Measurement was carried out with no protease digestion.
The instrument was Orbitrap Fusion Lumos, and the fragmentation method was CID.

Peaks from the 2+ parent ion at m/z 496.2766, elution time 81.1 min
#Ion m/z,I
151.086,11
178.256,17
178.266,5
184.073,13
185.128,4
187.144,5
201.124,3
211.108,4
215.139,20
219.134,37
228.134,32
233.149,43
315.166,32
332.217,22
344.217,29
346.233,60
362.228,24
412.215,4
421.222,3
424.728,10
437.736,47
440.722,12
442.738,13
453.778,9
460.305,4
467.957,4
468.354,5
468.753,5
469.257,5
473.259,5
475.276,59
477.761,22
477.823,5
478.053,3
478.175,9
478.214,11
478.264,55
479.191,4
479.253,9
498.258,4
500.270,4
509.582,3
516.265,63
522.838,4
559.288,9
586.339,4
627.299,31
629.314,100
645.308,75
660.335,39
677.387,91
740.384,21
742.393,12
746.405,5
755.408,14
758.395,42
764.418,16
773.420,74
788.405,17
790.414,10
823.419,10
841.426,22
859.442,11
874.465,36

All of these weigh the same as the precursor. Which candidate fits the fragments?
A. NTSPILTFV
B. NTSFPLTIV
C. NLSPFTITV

C, that is, NLSPFTITV. The number of matched b and y ions is 1 for A, 3 for B and 11 for C.

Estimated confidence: almost certain, 99%
Peak labels: 201.12 = y2-H2O, 211.11 = b2-NH3, 219.13 = y2, 228.13 = b2, 315.17 = b3, 332.22 = y3, 412.22 = b4, 559.29 = b5, 660.34 = b6, 677.39 = y6, 746.41 = y7-H2O, 755.41 = b7-H2O, 764.42 = y7, 773.42 = b7, 874.47 = b8